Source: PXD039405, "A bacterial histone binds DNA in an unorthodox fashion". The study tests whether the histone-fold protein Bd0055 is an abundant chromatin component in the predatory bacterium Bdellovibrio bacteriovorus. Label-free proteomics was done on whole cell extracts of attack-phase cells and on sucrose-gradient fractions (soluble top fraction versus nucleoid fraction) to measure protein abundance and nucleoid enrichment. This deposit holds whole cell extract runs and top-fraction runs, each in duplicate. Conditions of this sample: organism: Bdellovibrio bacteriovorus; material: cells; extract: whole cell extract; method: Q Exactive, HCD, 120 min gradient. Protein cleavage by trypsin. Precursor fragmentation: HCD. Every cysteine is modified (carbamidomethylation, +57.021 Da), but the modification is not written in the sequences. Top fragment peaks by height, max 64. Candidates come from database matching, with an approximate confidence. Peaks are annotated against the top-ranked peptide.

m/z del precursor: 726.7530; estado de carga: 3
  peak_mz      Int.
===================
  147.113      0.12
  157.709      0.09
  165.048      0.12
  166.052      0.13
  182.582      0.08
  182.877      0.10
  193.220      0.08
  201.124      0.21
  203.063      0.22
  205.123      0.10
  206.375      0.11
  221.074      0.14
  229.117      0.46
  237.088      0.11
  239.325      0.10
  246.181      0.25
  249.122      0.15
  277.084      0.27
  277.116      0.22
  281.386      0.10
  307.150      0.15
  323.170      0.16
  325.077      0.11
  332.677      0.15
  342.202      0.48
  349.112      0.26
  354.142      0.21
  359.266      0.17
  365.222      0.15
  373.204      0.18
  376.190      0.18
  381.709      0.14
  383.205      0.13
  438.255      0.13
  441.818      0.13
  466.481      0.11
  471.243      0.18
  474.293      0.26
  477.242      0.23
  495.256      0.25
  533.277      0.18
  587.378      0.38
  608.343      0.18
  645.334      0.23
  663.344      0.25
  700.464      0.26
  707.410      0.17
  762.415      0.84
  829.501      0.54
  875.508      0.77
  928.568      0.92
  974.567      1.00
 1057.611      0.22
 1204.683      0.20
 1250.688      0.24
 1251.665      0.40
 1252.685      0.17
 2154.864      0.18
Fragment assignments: 147.113 = y1 +K | 246.181 = y2 +V | 359.266 = y3 +I | 474.293 = y4 +D | 587.378 = y5 +I | 700.464 = y6 +L | 829.501 = y7 +E | 928.568 = y8 +V | 1057.611 = y9 +E | 1204.683 = y10 +F | 365.222 = b4 | 663.344 = b7 +PNS | 762.415 = b8 +V | 875.508 = b9 +L | 974.567 = b10 +V | 1250.688 = b12 +FE | 645.334 = b7-H2O | 201.124 = EV-CO internal | 229.117 = EV internal | 249.122 = FE-CO internal | 277.116 = FE internal | 342.202 = VEL internal | 376.190 = VFE internal | 471.243 = EVEL internal | 495.256 = PPNSV internal | 608.343 = PPNSVL internal
Possible identities:
1. PGIPPNSVLVFEVELIDIVK - 99%
Cleavages seen: 14 of 19
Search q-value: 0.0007
Species: Bdellovibrio bacteriovorus
Order not shown by the fragments: P1-P4, P5-S7